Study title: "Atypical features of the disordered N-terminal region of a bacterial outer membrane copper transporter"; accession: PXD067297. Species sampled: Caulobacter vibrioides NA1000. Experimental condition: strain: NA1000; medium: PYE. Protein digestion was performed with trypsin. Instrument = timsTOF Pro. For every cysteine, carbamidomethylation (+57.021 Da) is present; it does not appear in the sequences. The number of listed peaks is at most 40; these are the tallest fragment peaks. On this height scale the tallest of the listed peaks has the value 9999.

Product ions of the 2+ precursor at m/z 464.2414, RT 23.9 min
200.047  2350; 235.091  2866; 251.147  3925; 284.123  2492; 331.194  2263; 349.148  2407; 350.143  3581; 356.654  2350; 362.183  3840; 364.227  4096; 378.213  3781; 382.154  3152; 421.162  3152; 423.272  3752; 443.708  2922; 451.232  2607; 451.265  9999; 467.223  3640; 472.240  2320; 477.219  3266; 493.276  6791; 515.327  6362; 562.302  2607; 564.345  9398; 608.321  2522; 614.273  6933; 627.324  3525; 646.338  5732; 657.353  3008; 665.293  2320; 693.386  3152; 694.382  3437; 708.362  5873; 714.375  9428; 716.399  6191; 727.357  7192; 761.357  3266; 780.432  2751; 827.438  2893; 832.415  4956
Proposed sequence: TVIHIESE
Probability: 0.99
Other candidates: none
Modifications: none; Chemical formula: C40H66N10O15; Backbone bonds with an ion: 6 of 7; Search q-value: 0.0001; Protein match: ABC transporter ATP-binding protein (CCNA_03681, A0A0H3CDR3); Precursor neutral mass: 926.468 Da; Specificity: one end was not made by the enzyme
Peak assignments:
235.09	y2
477.22	y4
614.27	y5
727.36	y6
451.27	b4
564.35	b5
693.39	b6
780.43	b7
467.22	int HIES
493.28	int IHIE